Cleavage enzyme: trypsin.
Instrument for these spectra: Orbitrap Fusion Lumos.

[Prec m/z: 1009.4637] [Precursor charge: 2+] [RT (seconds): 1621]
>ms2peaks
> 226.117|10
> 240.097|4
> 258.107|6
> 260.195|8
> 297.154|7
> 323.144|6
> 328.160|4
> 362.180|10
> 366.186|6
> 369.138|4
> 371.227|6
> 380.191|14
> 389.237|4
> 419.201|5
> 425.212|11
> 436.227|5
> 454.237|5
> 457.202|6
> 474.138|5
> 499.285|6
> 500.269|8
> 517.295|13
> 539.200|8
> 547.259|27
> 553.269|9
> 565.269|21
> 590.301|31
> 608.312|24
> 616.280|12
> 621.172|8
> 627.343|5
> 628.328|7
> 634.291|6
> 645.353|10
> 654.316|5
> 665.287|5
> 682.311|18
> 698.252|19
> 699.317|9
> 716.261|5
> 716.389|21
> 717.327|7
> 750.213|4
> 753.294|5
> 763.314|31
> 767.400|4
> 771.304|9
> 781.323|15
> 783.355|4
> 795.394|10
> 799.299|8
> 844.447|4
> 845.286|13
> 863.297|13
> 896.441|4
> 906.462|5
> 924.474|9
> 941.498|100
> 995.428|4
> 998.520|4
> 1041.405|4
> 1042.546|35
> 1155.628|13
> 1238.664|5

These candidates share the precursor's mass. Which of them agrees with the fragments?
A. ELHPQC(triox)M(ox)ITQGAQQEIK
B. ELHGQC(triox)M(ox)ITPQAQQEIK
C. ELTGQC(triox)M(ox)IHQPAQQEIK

B. Matched b and y ions stand at 6 for A, 13 for B and 6 for C.

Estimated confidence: 90%
Annotation:
ion	m/z
int PQ	226.12
int QE-H2O	240.10
int QE	258.11
y2+	260.20
int PQA	297.15
int HGQ	323.14
int QAQ	328.16
b3-H2O+	362.18
y3-H2O+	371.23
b3+	380.19
y3+	389.24
b4-H2O+	419.20
int PQAQ	425.21
int LHGQ	436.23
int AQQE	457.20
int HGQC(triox)	474.14
y4-H2O+	499.29
y4-NH3+	500.27
y4+	517.30
b5-H2O+	547.26
int PQAQQ	553.27
b5+	565.27
y5-H2O+	627.34
y5-NH3+	628.33
y5+	645.35
int PQAQQE	682.31
b6-H2O+	698.25
b6+	716.26
y6+	716.39
b7-CH4SO+	799.30
y7+	844.45
b7-H2O+	845.29
b7+	863.30
y8-NH3+	924.47
y8+	941.50
y9+	1042.55
y10+	1155.63
y11-CH4SO+	1238.66